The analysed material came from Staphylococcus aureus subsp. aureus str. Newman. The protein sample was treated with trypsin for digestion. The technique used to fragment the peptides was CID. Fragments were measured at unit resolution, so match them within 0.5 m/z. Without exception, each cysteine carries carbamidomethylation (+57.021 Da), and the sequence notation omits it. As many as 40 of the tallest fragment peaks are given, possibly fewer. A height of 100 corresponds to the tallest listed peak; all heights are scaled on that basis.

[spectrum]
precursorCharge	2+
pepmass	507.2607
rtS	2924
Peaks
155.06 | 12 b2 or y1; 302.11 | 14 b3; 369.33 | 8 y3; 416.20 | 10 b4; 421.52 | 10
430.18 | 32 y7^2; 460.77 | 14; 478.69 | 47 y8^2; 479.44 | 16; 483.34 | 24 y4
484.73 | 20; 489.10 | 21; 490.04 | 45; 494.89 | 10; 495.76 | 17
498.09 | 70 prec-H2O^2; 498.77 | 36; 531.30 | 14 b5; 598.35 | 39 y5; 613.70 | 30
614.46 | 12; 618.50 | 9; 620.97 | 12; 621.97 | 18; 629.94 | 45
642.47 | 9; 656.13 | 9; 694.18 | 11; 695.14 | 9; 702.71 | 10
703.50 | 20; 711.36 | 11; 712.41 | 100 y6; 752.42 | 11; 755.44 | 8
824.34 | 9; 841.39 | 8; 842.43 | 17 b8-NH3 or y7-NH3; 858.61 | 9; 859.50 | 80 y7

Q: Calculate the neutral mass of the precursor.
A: First m/z − 1.00728, then × 2: 1012.507 Da.

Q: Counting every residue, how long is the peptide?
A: The peptide has 9 residues.

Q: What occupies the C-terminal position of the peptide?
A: Residue: lysine (K).

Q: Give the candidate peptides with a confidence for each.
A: GPFNDNTIK[+8.0142]
Confidence: secure
Next best: none found

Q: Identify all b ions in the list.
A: b3, b4 and b5.

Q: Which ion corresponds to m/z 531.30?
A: m/z 531.30 is assigned as b5, that is, the first 5 residues (GPFND), charge 1+.